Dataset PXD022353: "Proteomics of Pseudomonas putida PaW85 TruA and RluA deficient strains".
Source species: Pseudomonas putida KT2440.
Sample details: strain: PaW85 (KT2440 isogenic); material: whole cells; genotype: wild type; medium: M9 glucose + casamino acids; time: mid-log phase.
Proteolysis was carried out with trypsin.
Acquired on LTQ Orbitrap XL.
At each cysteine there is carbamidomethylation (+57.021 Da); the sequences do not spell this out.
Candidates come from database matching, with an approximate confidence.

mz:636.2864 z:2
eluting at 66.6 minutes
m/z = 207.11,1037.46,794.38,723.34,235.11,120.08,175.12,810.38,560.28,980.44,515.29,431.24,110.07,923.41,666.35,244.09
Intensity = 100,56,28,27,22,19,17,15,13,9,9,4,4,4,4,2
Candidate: SFGGEAYEQQR, 0.99
PTMs: none | Molecular formula: C54H78N16O20 | Mass error: +0.3 ppm | Share of listed intensity explained: 91% | Species: Pseudomonas putida | Observed mass: 1270.558 Da | Order taken from the database: S1-F2
Assigned peaks:
120.08	imm(F)
175.12	y_1
207.11	a_2
235.11	b_2
244.09	internal GGE
431.24	y_3
560.28	y_4
723.34	y_5
794.38	y_6
923.41	y_7
980.44	y_8
1037.46	y_9